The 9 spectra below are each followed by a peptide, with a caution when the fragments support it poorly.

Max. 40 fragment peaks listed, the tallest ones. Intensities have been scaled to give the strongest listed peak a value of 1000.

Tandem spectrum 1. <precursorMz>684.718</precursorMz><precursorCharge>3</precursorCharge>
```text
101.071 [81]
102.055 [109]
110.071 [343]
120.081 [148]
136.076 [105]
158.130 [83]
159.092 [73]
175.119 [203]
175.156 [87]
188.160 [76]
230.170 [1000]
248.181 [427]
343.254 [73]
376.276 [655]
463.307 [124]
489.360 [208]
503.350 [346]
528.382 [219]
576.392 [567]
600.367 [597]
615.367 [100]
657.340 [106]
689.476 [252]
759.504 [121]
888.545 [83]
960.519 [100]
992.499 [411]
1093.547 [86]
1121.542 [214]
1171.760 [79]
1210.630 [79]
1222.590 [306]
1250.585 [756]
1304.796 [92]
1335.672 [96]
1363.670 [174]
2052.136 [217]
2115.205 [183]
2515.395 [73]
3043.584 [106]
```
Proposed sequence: [TMT6plex]-VRN[Deamidated]NYDEEIISLK[TMT6plex] [high]
Molecular formula: C85[13C]8H152N20[15N]2O29; Neutral mass: 2051.132 Da
Labelled peaks: 376.28 [y1] | 489.36 [y2] | 576.39 [y3] | 689.48 [y4] | 600.37 [b3] | 992.50 [b6] | 1121.54 [b7] | 1250.59 [b8] | 1363.67 [b9] | 1093.55 [a7] | 1222.59 [a8] | 1335.67 [a9] | 2052.14 [precursor] | 102.06 [imm. E] | 136.08 [imm. Y] | 230.17 [cleaved tag]

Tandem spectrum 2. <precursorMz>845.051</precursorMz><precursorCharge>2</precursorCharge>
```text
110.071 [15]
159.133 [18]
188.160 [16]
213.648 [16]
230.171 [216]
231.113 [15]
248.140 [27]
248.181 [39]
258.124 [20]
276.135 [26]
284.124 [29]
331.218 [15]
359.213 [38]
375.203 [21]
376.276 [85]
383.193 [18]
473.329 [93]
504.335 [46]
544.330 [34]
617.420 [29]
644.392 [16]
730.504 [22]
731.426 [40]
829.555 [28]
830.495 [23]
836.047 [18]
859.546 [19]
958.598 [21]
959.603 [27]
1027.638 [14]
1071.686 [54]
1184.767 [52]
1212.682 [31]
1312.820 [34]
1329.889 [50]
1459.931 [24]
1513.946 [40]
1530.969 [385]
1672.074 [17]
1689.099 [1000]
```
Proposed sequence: [TMT6plex]-ELK[TMT6plex]ELIQK[TMT6plex] picked at isotope +1 [high]
Molecular formula: C69[13C]12H141N14[15N]3O20; Neutral mass: 1688.087 Da (M+1 peak)
Labelled peaks: 376.28 [y1] | 504.34 [y2] | 617.42 [y3] | 730.50 [y4] | 859.55 [y5] | 1329.89 [y7] | 359.21 [b1] | 829.56 [b3] | 958.60 [b4] | 1071.69 [b5] | 1184.77 [b6] | 1312.82 [b7] | 331.22 [a1] | 230.17 [cleaved tag] | 959.60 [b4 iso1]

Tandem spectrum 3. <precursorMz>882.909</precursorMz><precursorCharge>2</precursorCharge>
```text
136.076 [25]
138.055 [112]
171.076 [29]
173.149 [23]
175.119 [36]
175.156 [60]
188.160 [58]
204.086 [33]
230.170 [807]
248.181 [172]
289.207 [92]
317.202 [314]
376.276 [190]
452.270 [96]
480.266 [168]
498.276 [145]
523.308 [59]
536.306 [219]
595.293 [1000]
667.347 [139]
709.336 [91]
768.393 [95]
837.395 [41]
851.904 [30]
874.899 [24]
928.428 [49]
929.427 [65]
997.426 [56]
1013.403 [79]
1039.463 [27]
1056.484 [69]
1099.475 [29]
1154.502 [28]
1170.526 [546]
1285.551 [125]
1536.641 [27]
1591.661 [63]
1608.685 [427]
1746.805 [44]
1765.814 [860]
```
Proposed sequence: [TMT6plex]-SYN[Deamidated]NQC[Carbamidomethyl]TMC[Carbamidomethyl]K[TMT6plex] [very high]
Molecular formula: C66[13C]8H119N17[15N]2O24S3; Neutral mass: 1763.803 Da
Labelled peaks: 376.28 [y1] | 536.31 [y2] | 667.35 [y3] | 768.39 [y4] | 928.43 [y5] | 1056.48 [y6] | 1170.53 [y7] | 1285.55 [y8] | 317.20 [b1] | 480.27 [b2] | 595.29 [b3] | 709.34 [b4] | 837.40 [b5] | 997.43 [b6] | 1039.46 [y6-NH3] | 289.21 [a1] | 452.27 [a2] | 136.08 [imm. Y] | 230.17 [cleaved tag]

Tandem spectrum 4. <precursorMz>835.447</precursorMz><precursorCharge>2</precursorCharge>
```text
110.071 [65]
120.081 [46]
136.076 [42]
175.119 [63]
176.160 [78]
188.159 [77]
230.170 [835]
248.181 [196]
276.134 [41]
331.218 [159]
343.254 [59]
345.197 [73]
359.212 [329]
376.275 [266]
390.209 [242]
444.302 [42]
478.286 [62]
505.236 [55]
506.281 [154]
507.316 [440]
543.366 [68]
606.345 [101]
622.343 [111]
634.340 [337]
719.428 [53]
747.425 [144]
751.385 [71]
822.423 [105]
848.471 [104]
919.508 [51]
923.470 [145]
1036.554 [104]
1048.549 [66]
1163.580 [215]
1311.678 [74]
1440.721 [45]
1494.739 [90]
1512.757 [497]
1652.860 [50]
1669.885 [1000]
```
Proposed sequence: [TMT6plex]-EFQLTAEDMK[TMT6plex] [very high]
Molecular formula: C68[13C]8H122N14[15N]2O23S; Neutral mass: 1668.879 Da
Labelled peaks: 376.28 [y1] | 507.32 [y2] | 622.34 [y3] | 751.39 [y4] | 822.42 [y5] | 923.47 [y6] | 1036.55 [y7] | 1311.68 [y9] | 359.21 [b1] | 506.28 [b2] | 634.34 [b3] | 747.43 [b4] | 848.47 [b5] | 919.51 [b6] | 1048.55 [b7] | 1163.58 [b8] | 331.22 [a1] | 478.29 [a2] | 606.35 [a3] | 719.43 [a4] | 1669.89 [precursor] | 276.13 [internal FQ] | 120.08 [imm. F] | 230.17 [cleaved tag]

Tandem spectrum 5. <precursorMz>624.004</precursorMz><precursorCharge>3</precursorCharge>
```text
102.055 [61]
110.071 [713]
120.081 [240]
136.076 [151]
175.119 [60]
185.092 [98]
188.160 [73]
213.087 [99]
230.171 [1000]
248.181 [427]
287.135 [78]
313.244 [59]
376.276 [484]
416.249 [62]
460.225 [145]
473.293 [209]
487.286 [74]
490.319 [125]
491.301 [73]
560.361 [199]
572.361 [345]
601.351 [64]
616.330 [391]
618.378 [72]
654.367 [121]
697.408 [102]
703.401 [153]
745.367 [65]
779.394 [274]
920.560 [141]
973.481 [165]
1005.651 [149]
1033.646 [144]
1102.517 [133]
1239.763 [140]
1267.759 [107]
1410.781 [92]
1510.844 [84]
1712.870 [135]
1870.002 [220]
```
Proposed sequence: [TMT6plex]-DDERIDSLSSFK[TMT6plex] [moderate]
Neutral mass: 1868.990 Da
Labelled peaks: 376.28 [y1] | 697.41 [y4] | 1410.78 [y10] | 460.23 [b2] | 745.37 [b4] | 973.48 [b6] | 1870.00 [precursor] | 102.06 [imm. E] | 120.08 [imm. F] | 230.17 [cleaved tag]

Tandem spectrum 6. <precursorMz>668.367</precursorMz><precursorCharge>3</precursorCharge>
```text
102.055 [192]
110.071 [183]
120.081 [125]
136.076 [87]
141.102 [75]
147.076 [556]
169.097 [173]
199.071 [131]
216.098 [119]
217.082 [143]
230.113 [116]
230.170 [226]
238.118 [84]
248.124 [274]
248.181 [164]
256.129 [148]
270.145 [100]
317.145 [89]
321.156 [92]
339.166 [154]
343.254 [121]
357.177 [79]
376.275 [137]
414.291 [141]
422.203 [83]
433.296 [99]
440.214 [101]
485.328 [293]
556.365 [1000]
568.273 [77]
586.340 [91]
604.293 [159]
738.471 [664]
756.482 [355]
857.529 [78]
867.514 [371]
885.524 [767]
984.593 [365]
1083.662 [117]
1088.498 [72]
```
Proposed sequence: [TMT6plex]-LAAAISEVVSQTPASTTQ [very high]
Molecular formula: C83[13C]4H148N21[15N]O31; Neutral mass: 2002.079 Da
Labelled peaks: 147.08 [y1] | 248.12 [y2] | 604.29 [y6] | 343.25 [b1] | 414.29 [b2] | 485.33 [b3] | 556.37 [b4] | 756.48 [b6] | 885.52 [b7] | 984.59 [b8] | 1083.66 [b9] | 230.11 [y2-H2O] | 738.47 [b6-H2O] | 867.51 [b7-H2O] | 857.53 [a7] | 141.10 [internal PA-CO] | 169.10 [internal PA] | 199.07 [internal SE-H2O] | 216.10 [internal SQ] | 217.08 [internal SE] | 238.12 [internal PAS-H2O] | 256.13 [internal PAS] | 270.15 [internal TPA] | 317.15 [internal SQT] | 357.18 [internal TPAS] | 102.06 [imm. E] | 230.17 [cleaved tag]

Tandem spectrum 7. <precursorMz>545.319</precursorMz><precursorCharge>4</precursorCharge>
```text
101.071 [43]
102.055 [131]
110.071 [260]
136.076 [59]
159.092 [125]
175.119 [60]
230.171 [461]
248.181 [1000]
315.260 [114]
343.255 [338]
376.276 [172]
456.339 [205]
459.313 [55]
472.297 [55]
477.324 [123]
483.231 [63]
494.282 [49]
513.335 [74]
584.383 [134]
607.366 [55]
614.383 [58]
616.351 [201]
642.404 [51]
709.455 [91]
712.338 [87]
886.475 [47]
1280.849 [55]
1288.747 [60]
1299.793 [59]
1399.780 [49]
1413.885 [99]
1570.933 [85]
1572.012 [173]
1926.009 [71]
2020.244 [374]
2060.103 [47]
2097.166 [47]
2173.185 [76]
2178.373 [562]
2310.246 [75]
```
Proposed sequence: RNPDTQWITK[TMT6plex]PVHK[TMT6plex] [high]
Molecular formula: C93[13C]8H162N26[15N]2O25; Neutral mass: 2177.247 Da
Labelled peaks: 376.28 [y1] | 513.34 [y2] | 709.46 [y4] | 584.38 [y6(2+)] | 1280.85 [y7] | 483.23 [b4] | 712.34 [b6] | 101.07 [imm. Q] | 110.07 [imm. H] | 159.09 [imm. W] | 230.17 [cleaved tag]

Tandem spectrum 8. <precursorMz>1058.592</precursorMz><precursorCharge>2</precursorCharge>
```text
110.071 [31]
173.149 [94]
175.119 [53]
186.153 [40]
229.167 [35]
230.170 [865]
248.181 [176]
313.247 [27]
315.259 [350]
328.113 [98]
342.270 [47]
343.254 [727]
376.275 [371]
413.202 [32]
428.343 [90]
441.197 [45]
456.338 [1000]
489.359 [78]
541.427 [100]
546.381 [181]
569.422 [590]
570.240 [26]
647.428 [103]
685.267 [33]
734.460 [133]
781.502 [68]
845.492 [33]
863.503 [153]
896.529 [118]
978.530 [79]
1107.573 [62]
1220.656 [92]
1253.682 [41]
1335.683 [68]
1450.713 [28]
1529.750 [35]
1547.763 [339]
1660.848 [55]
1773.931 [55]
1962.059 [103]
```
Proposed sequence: [TMT6plex]-ILLPDDIEDESTGLK[TMT6plex] [very high]
Molecular formula: C88[13C]8H160N18[15N]2O32; Neutral mass: 2115.169 Da
Labelled peaks: 376.28 [y1] | 489.36 [y2] | 546.38 [y3] | 647.43 [y4] | 734.46 [y5] | 863.50 [y6] | 978.53 [y7] | 1107.57 [y8] | 1220.66 [y9] | 1335.68 [y10] | 1450.71 [y11] | 1547.76 [y12] | 1660.85 [y13] | 1773.93 [y14] | 343.25 [b1] | 456.34 [b2] | 569.42 [b3] | 781.50 [b5] | 896.53 [b6] | 1253.68 [b9] | 845.49 [y6-H2O] | 1529.75 [y12-H2O] | 315.26 [a1] | 428.34 [a2] | 541.43 [a3] | 328.11 [internal PDD] | 441.20 [internal LPDD] | 570.24 [internal PDDIE] | 685.27 [internal PDDIED] | 230.17 [cleaved tag]

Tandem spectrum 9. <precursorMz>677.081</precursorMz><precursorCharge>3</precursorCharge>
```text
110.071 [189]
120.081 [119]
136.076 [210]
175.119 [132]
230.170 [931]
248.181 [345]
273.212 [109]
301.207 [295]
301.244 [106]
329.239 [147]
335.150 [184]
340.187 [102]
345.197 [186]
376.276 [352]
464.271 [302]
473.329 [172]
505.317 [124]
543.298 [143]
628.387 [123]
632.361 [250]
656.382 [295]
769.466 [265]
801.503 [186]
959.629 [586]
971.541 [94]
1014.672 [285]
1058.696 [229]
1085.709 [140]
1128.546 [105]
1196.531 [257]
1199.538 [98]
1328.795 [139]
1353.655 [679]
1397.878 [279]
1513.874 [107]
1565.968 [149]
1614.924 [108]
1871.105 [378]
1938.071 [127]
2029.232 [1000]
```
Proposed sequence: [TMT6plex]-AYPAPLEVPK[TMT6plex]EK[TMT6plex] [very high]
Molecular formula: C87[13C]12H160N17[15N]3O24; Neutral mass: 2028.221 Da
Labelled peaks: 376.28 [y1] | 505.32 [y2] | 959.63 [y4] | 1058.70 [y5] | 1397.88 [y8] | 1565.97 [y10] | 301.21 [b1] | 464.27 [b2] | 632.36 [b4] | 971.54 [b7] | 273.21 [a1] | 2029.23 [precursor] | 340.19 [internal PLE] | 136.08 [imm. Y] | 230.17 [cleaved tag]

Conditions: Sample species: Homo sapiens. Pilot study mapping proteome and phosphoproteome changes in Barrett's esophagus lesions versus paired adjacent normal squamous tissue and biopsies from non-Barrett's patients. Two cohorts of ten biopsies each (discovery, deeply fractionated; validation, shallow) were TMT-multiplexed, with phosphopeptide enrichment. Enzyme used for proteolysis: trypsin. Data acquired on Q Exactive HF-X. Processing: isotope clusters collapsed and converted to charge 1; other peaks left as measured.